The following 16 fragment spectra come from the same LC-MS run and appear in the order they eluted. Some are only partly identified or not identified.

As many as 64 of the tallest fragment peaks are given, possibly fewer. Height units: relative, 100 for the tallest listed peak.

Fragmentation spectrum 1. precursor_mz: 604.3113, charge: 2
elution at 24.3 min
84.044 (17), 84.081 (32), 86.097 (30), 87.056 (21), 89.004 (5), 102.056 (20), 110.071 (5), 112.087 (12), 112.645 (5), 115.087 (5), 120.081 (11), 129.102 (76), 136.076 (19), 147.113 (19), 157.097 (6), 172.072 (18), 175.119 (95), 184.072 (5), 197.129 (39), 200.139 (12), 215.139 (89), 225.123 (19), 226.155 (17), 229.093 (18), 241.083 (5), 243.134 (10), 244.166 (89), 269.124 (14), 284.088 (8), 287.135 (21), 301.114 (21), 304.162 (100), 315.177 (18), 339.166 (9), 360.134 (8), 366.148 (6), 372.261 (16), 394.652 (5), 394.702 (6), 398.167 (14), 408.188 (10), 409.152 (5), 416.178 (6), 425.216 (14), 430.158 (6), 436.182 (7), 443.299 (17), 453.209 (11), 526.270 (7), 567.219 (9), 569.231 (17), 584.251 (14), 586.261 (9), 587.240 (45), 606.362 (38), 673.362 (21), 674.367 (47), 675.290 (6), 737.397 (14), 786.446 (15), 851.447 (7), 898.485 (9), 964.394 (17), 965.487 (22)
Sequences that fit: {"ELNNMYAKPK": 0.99}
Formula: C53H86N14O16S
Organism: Schistosoma mansoni
Residues whose order the peaks leave open: E1-L2
Marked peaks:
- 84.044: immonium E-18
- 84.081: immonium K-17
- 86.097: immonium L/I
- 87.056: immonium N
- 102.056: a1
- 129.102: y1-18
- 136.076: immonium Y
- 147.113: y1
- 215.139: a2
- 225.123: b2-18
- 226.155: y2-18
- 243.134: b2
- 244.166: y2
- 339.166: b3-18
- 360.134: internal NNM
- 366.148: internal MYA
- 372.261: y3
- 409.152: internal NMY
- 443.299: y4
- 453.209: b4-18
- 584.251: b5-18
- 606.362: y5
- 737.397: y6
- 851.447: y7
- 965.487: y8

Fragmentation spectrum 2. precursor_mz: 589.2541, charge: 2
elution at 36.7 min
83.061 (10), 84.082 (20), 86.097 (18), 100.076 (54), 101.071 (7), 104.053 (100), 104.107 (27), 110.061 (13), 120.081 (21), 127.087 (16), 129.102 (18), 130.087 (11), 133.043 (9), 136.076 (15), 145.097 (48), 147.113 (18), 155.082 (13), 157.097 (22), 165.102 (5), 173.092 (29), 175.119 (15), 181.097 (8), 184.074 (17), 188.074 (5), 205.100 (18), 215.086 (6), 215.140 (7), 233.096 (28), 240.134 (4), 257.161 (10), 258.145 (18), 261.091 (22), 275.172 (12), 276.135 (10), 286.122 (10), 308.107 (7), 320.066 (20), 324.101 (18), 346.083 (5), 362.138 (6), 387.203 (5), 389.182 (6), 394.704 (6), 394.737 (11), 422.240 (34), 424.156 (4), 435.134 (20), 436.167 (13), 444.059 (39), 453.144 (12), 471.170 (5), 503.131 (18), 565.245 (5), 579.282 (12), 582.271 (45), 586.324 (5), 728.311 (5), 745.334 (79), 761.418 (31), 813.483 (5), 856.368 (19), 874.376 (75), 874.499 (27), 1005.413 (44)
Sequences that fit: {"ATMEYC[Carbamidomethyl]FQK": 0.99}
Formula: C51H76N12O16S2
Organism: Schistosoma mansoni
Residues whose order the peaks leave open: A1-T2
Marked peaks:
- 84.082: immonium K-17
- 101.071: immonium Q
- 104.053: immonium M
- 120.081: immonium F
- 129.102: y1-18
- 130.087: y1-17
- 133.043: immonium C(cam)
- 136.076: immonium Y
- 145.097: a2
- 147.113: y1
- 155.082: b2-18
- 173.092: b2
- 205.100: internal TM-28
- 215.086: internal TM-18
- 233.096: internal TM
- 257.161: y2-18
- 258.145: y2-17
- 261.091: internal ME
- 275.172: y2
- 276.135: a3
- 286.122: b3-18
- 308.107: internal C[Carbamidomethyl]F
- 324.101: internal YC[Carbamidomethyl]
- 362.138: internal TME
- 422.240: y3
- 424.156: internal MEY
- 435.134: internal EYC[Carbamidomethyl]-18
- 436.167: internal C[Carbamidomethyl]FQ
- 453.144: internal EYC[Carbamidomethyl]
- 471.170: internal YC[Carbamidomethyl]F
- 565.245: y4-17
- 582.271: y4
- 728.311: y5-17
- 745.334: y5
- 856.368: y6-18
- 874.376: y6
- 1005.413: y7

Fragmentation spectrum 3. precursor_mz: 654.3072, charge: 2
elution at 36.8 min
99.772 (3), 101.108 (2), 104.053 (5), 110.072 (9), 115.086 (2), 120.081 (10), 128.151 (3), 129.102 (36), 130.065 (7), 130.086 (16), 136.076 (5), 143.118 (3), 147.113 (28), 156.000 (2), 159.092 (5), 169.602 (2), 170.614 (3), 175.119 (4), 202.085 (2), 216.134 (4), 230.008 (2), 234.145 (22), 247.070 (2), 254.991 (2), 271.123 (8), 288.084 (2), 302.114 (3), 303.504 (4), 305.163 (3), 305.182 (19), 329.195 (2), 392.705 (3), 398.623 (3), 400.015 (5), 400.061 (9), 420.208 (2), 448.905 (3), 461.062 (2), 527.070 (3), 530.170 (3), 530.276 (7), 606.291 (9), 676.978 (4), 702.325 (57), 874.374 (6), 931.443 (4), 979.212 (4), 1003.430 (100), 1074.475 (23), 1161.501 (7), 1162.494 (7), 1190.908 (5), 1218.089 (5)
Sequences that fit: {"MRLEGDWDASK": 0.99}
Formula: C55H86N16O19S
Residues whose order the peaks leave open: M1-E4, G5-D6
Marked peaks:
- 101.108: immonium K
- 104.053: immonium M
- 129.102: y1-18
- 130.086: y1-17
- 147.113: y1
- 159.092: immonium W
- 216.134: y2-18
- 234.145: y2
- 271.123: b2-17
- 302.114: internal DW
- 305.182: y3
- 420.208: y4
- 530.276: b4
- 606.291: y5
- 702.325: b6
- 1003.430: b8
- 1074.475: b9
- 1161.501: b10
- 1162.494: b10 iso1

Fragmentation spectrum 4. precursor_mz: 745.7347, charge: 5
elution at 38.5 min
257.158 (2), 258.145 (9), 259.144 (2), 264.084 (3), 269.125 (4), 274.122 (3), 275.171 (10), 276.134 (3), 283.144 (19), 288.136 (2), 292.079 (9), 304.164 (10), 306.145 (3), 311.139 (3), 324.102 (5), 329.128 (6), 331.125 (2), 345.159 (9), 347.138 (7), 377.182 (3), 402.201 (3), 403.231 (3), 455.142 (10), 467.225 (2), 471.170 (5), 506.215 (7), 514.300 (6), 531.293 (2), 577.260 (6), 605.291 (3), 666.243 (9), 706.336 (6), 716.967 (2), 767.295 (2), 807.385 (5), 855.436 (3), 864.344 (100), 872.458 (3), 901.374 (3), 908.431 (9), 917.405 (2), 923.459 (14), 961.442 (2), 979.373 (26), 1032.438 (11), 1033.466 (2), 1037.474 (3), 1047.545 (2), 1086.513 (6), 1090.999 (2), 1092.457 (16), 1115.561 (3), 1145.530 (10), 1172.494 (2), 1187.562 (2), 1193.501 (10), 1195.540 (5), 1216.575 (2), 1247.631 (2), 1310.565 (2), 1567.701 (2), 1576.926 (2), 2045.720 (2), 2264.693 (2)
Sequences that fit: {"AGFTGDGVSVC[Carbamidomethyl]KPESVGREDATSSHTIDPTC[Carbamidomethyl]GGGC[Carbamidomethyl]R": 0.90}
Formula: C149H238N48O58S3
Residues whose order the peaks leave open: A1-F3, G5-H25, G32-R36
Marked peaks:
- 276.134: b3
- 288.136: internal GFT-18
- 306.145: internal GFT
- 329.128: internal SVC[Carbamidomethyl]-18
- 331.125: internal TGDG
- 347.138: internal SVC[Carbamidomethyl]
- 377.182: b4
- 467.225: internal HTID
- 506.215: y5
- 666.243: y6
- 767.295: y7
- 864.344: y8
- 979.373: y9
- 1092.457: y10
- 1145.530: b23-18(2+)
- 1193.501: y11

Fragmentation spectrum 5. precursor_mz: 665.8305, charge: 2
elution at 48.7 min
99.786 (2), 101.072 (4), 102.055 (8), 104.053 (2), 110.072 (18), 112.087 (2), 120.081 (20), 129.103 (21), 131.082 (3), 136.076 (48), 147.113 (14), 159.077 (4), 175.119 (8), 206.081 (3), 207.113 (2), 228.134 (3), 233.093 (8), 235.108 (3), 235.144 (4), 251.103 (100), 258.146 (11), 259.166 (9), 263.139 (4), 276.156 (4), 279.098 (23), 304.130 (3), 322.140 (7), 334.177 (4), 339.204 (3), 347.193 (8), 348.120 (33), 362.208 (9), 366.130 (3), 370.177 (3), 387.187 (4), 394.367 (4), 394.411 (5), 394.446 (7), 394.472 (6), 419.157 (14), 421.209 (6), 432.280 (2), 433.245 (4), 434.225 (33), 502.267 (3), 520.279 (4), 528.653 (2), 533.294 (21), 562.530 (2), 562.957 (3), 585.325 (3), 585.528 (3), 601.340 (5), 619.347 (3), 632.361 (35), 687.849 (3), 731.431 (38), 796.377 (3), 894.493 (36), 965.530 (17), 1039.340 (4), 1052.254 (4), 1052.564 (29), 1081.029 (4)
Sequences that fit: {"DYSAYVVVSAEK": 0.99}
Formula: C60H91N13O21
Organism: Schistosoma mansoni
Residues whose order the peaks leave open: D1-Y2
Marked peaks:
- 102.055: immonium E
- 129.103: y1-18
- 131.082: internal SA-28
- 136.076: immonium Y
- 147.113: y1
- 159.077: internal SA
- 207.113: internal AY-28
- 235.108: internal AY
- 235.144: internal YV-28
- 251.103: a2
- 258.146: y2-18
- 263.139: internal YV
- 276.156: y2
- 279.098: b2
- 304.130: internal YSA-18
- 322.140: internal YSA
- 334.177: internal AYV
- 347.193: y3
- 348.120: b3-18
- 362.208: internal YVV
- 366.130: b3
- 387.187: internal VSAE
- 419.157: b4-18
- 421.209: internal SAYV
- 433.245: internal AYVV
- 434.225: y4
- 533.294: y5
- 632.361: y6
- 731.431: y7
- 894.493: y8
- 965.530: y9
- 1052.564: y10

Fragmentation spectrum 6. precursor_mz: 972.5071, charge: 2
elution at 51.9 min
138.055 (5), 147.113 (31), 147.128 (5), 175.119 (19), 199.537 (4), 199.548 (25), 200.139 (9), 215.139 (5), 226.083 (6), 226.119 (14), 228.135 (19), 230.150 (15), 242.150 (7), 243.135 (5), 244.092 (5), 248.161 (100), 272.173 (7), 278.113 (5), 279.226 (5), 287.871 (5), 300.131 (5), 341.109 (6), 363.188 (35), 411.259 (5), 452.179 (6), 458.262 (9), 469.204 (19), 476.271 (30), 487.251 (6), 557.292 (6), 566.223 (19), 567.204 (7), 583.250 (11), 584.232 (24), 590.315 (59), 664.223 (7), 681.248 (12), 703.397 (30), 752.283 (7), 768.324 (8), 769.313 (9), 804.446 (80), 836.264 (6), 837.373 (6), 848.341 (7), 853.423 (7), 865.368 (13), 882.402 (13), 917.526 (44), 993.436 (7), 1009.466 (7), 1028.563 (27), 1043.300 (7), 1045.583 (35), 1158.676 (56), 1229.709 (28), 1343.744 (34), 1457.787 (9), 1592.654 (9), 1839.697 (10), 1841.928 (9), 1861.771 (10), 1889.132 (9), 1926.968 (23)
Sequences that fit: {"QDDKNNALQLTLNLDTK": 0.99}
Formula: C81H138N24O31
Organism: Schistosoma mansoni
Residues whose order the peaks leave open: Q1-D2, D3-K4
Marked peaks:
- 147.113: y1
- 200.139: internal LN-28
- 215.139: internal LT
- 226.083: b2-18
- 228.135: internal LN
- 230.150: y2-18
- 242.150: internal LQ
- 244.092: b2
- 248.161: y2
- 300.131: internal NNA
- 341.109: b3-18
- 363.188: y3
- 458.262: y4-18
- 469.204: b4-18
- 476.271: y4
- 583.250: b5-18
- 584.232: b5-17
- 590.315: y5
- 703.397: y6
- 768.324: b7-18
- 769.313: b7-17
- 804.446: y7
- 882.402: b8-17
- 917.526: y8
- 1009.466: b9-18
- 1028.563: y9-17
- 1045.583: y9
- 1158.676: y10
- 1229.709: y11
- 1343.744: y12
- 1457.787: y13

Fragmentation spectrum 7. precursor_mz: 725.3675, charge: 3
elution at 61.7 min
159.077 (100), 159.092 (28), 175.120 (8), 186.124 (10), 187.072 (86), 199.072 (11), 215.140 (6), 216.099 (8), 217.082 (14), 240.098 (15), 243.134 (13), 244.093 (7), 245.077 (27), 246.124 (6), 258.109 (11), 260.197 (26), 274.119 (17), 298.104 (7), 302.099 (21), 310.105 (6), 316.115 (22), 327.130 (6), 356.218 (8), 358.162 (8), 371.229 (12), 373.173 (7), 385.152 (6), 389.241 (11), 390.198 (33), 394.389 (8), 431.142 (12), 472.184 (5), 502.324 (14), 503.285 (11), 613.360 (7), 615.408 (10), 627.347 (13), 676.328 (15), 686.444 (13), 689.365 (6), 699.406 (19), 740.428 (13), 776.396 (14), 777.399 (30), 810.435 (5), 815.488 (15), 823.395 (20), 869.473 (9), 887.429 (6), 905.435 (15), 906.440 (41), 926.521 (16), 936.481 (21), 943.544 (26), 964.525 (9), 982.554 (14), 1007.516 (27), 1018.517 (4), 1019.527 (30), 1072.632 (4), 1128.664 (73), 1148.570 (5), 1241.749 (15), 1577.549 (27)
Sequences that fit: {"DAEQSESWIGKQEALLEIK": 0.90}
Formula: C95H152N24O34
Organism: Schistosoma mansoni
Residues whose order the peaks leave open: D1-A2, Q4-W8, G10-K11, I18-K19
Marked peaks:
- 159.077: a2
- 159.092: immonium W
- 186.124: internal GK
- 187.072: b2
- 199.072: internal SE-18
- 215.140: internal LE-28
- 216.099: internal QS
- 217.082: internal SE
- 240.098: internal EQ-18
- 243.134: internal LE
- 246.124: internal SW-28
- 258.109: internal EQ
- 260.197: y2
- 274.119: internal SW
- 298.104: b3-18
- 316.115: b3
- 356.218: internal LLE
- 371.229: y3-18
- 389.241: y3
- 502.324: y4
- 615.408: y5
- 686.444: y6
- 815.488: y7
- 926.521: y8-17
- 943.544: y8
- 1128.664: y10
- 1241.749: y11

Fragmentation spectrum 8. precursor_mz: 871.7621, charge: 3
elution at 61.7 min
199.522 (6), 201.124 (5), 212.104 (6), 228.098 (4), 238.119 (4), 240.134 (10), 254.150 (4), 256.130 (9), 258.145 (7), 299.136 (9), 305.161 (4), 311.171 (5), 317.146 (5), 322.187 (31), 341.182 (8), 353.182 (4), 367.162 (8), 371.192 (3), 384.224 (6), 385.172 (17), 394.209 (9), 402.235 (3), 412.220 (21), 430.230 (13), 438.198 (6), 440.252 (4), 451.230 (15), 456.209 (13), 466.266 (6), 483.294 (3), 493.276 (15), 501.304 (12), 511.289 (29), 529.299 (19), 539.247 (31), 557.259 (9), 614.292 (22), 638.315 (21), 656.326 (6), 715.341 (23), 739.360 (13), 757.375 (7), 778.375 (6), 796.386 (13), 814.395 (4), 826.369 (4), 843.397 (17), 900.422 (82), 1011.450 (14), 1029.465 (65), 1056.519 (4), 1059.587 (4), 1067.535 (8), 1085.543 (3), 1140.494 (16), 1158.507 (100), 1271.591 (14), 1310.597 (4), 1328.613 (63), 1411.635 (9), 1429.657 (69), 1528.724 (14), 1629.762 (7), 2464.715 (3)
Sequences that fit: {"ATGSLVPGTEATVTGIEEGQTYEFR": 0.99}
Formula: C113H177N29O42
Residues whose order the peaks leave open: A1-T2, G3-S4, P7-A11, F24-R25
Marked peaks:
- 201.124: internal SL
- 212.104: b3-18
- 238.119: internal PGT-18
- 240.134: internal GSL-18
- 254.150: internal VPG
- 256.130: internal PGT
- 258.145: internal GSL
- 299.136: b4-18
- 305.161: y2-17
- 317.146: b4
- 322.187: y2
- 385.172: internal PGTE
- 402.235: a5
- 412.220: b5-18
- 430.230: b5
- 451.230: y3
- 456.209: internal PGTEA
- 501.304: a6
- 511.289: b6-18
- 529.299: b6
- 557.259: internal PGTEAT
- 614.292: y4
- 715.341: y5
- 814.395: y23(3+)
- 826.369: y6-17
- 843.397: y6
- 900.422: y7
- 1011.450: y8-18
- 1029.465: y8
- 1067.535: b12-18
- 1085.543: b12
- 1140.494: y9-18
- 1158.507: y9
- 1271.591: y10
- 1310.597: y11-18
- 1328.613: y11
- 1429.657: y12
- 1528.724: y13
- 1629.762: y14

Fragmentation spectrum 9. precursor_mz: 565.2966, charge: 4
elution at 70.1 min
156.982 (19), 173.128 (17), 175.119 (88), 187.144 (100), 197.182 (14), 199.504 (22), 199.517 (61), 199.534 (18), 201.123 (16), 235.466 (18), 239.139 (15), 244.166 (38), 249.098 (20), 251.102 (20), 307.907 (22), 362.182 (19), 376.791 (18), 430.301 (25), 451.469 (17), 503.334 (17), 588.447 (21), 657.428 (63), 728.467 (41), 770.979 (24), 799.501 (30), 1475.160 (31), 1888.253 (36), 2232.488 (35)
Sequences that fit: {"QHLLSSEDYGDTLAAVQGLLK": 0.90}
Formula: C99H160N26O34
Organism: Schistosoma mansoni
Residues whose order the peaks leave open: Q1-L13, V16-Q17, L19-K21
Marked peaks:
- 187.144: y3(2+)
- 249.098: b2-17
- 362.182: b3-17
- 430.301: y4
- 657.428: y6
- 728.467: y7
- 799.501: y8

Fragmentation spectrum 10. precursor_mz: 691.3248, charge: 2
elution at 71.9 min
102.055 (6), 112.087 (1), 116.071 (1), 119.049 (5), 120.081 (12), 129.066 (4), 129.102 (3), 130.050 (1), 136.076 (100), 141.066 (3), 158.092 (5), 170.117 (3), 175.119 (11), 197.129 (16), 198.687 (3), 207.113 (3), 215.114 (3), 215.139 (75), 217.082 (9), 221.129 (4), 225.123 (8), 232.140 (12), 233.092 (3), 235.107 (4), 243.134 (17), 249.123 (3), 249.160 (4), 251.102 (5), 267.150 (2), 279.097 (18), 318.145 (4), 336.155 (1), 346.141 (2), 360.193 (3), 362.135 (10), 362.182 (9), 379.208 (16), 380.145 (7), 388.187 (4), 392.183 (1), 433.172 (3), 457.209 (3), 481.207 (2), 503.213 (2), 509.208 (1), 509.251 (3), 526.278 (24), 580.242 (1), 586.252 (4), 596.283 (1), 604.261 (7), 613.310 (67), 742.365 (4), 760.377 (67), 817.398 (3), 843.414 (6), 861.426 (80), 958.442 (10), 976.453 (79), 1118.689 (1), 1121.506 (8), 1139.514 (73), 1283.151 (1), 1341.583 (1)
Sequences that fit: {"ELYDTFSFFGR": 0.99}
Formula: C66H88N14O19
Organism: Schistosoma mansoni
Residues whose order the peaks leave open: E1-L2
Marked peaks:
- 102.055: a1
- 112.087: immonium R-17
- 120.081: immonium F
- 136.076: immonium Y
- 158.092: y1-17
- 175.119: y1
- 207.113: internal FS-28
- 215.114: y2-17
- 215.139: a2
- 217.082: internal DT
- 221.129: internal TF-28
- 225.123: b2-18
- 232.140: y2
- 235.107: internal FS
- 243.134: b2
- 249.123: internal TF
- 251.102: internal YD-28
- 279.097: internal YD
- 318.145: internal TFS-18
- 336.155: internal TFS
- 362.135: internal YDT-18
- 362.182: y3-17
- 379.208: y3
- 380.145: internal YDT
- 388.187: b3-18
- 392.183: internal LYD
- 503.213: b4-18
- 509.251: y4-17
- 526.278: y4
- 596.283: y5-17
- 604.261: b5-18
- 613.310: y5
- 742.365: y6-18
- 760.377: y6
- 843.414: y7-18
- 861.426: y7
- 958.442: y8-18
- 976.453: y8
- 1121.506: y9-18
- 1139.514: y9

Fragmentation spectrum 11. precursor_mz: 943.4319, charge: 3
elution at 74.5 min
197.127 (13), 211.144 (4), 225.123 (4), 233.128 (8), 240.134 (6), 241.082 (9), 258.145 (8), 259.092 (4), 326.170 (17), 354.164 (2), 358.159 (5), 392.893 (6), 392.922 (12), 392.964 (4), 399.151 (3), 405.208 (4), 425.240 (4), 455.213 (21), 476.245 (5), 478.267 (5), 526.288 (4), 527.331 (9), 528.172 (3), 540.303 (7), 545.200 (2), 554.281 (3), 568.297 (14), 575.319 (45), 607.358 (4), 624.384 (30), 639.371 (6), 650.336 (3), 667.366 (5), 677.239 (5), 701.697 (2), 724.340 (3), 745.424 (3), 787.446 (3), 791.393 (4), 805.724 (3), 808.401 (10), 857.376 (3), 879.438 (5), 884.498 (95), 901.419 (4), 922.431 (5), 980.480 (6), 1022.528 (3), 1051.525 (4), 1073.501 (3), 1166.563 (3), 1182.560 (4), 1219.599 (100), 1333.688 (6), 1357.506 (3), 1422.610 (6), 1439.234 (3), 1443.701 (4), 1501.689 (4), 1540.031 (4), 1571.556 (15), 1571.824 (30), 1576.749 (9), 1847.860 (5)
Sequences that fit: {"[Gln->pyro-Glu]-QLEEPGEDYDYMTNSTVQGIPPSFK": 0.60}
Marked peaks:
- 197.127: a2
- 225.123: b2
- 326.170: a3
- 354.164: b3
- 478.267: y4
- 575.319: y5
- 745.424: y7
Another precursor seems to contribute: VPLDELPSLMSDIASGNK (2+), giving y4 405.208, b4 425.240, y5 476.245, b5 554.281, b6 667.366, y8 791.393, y9 922.431, y12 1219.599, y15 1576.749

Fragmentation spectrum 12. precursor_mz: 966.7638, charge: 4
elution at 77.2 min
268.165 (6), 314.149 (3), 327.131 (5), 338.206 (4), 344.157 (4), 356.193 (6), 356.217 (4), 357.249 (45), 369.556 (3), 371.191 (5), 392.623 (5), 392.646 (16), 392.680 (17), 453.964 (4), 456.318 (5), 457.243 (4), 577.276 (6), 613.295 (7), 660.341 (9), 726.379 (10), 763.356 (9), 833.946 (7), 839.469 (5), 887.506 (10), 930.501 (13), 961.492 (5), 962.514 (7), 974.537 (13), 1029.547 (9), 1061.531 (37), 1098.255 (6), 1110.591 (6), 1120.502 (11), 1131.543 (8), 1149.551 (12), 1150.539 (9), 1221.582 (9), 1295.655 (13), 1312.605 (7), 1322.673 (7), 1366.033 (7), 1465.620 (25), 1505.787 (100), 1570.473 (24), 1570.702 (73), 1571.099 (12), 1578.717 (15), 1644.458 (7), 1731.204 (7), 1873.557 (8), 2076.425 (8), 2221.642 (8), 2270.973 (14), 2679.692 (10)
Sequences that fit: {"LLVSSHLHSPQAAETIFLTNQAPIGEFFTEEVPLK": 0.60}
Marked peaks:
- 268.165: internal PIG
- 344.157: internal TNQ
- 357.249: y3
- 456.318: y4
- 833.946: b16-18(2+)
- 887.506: b8
- 962.514: y8
- 974.537: b9
- 1295.655: y11
- 1505.787: y13

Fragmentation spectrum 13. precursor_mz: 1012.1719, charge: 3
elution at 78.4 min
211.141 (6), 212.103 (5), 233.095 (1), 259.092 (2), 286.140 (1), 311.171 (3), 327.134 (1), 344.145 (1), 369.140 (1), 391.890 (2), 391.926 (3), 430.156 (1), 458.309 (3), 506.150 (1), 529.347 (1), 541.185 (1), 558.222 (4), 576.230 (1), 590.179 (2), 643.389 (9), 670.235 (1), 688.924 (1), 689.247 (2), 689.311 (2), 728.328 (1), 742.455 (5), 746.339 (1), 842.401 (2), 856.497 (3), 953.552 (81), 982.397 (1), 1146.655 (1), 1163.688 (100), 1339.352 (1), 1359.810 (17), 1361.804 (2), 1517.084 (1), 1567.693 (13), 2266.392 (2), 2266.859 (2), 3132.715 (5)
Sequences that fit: {"TMLDDLGLEEQGDEEPVPLPNVNAGILR": 0.90}
Formula: C130H212N34O47S
Organism: Schistosoma mansoni
Residues whose order the peaks leave open: T1-M2, L3-D5, L8-E15, P16-V17, P18-L19, G25-R28
Marked peaks:
- 212.103: internal PN
- 233.095: b2
- 259.092: internal EE
- 286.140: internal DLG
- 311.171: internal PNV
- 344.145: internal LDD
- 430.156: internal EQGD
- 458.309: y4
- 529.347: y5
- 558.222: b5-18
- 576.230: b5
- 643.389: y6
- 689.311: b6
- 728.328: b7-18
- 742.455: y7
- 746.339: b7
- 856.497: y8
- 953.552: y9
- 1146.655: y11-17
- 1163.688: y11
- 1359.810: y13

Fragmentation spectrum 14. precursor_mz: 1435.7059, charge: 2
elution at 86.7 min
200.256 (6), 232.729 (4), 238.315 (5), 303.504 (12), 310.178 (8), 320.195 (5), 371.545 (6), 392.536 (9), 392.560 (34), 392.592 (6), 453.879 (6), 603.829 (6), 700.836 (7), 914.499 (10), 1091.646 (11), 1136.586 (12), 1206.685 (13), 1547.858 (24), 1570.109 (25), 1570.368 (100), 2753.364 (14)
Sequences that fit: {"STDEAYIDLSNNPMIDGLAQTVLVYK": 0.60}
Marked peaks:
- 310.178: y2
- 1091.646: y10
- 1206.685: y11
- 1547.858: y14

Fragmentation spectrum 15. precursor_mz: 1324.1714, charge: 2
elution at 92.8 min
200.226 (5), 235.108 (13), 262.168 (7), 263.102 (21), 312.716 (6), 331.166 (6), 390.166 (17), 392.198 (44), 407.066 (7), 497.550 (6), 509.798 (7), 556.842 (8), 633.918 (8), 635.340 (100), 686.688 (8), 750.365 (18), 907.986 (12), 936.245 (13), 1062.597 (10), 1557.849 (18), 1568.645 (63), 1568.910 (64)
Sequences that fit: {"DFIDSLADVDPIEGVVLVDPEYVK": 0.60}
Marked peaks:
- 235.108: a2
- 263.102: b2
- 390.166: internal PEY
- 635.340: y5
- 750.365: y6

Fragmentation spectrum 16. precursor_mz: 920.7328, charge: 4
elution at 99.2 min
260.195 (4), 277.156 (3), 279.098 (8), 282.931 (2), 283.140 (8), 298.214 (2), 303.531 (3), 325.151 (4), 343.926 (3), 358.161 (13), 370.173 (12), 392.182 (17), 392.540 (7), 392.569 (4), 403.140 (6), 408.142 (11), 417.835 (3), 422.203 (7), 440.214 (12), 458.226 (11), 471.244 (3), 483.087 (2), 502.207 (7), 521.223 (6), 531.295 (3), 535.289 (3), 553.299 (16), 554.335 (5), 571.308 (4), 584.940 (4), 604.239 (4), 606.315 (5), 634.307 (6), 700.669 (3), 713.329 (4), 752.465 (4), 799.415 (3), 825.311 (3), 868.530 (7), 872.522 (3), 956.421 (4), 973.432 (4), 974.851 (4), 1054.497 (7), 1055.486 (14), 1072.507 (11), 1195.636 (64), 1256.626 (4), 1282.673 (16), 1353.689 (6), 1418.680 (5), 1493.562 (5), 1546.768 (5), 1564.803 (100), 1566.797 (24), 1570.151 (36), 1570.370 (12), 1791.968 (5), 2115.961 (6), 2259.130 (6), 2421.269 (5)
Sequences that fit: {"ELNTIC[Carbamidomethyl]NQVLALLEDYLLPNASPDDSKVFFLK": 0.90}
Formula: C167H263N39O52S
Residues whose order the peaks leave open: E1-T4, C6-Q8, L10-A11, L12-L18, P19-N20, P23-D25, S26-V28, L31-K32
Marked peaks:
- 260.195: y2
- 277.156: internal YL
- 279.098: internal DY
- 283.140: internal PNA
- 298.214: internal LAL
- 358.161: internal LED
- 370.173: internal PNAS
- 392.182: internal DYL
- 403.140: internal C[Carbamidomethyl]NQ
- 408.142: internal EDY
- 440.214: b4-18
- 458.226: b4
- 471.244: internal LLED
- 502.207: internal C[Carbamidomethyl]NQV
- 521.223: internal LEDY
- 553.299: b5-18
- 554.335: y4
- 571.308: b5
- 713.329: b6-18
- 868.530: y7
- 956.421: b8-17
- 973.432: b8
- 1054.497: b9-18
- 1055.486: b9-17
- 1072.507: b9
- 1195.636: y10
- 1256.626: b11
- 1282.673: y11
- 1353.689: y12
- 1546.768: y14-18
- 1564.803: y14

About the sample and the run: The origin of the sample is Schistosoma mansoni. Sample conditions: material: esophageal fragment; time: adult, 45 days after mouse infection. The protease here was trypsin.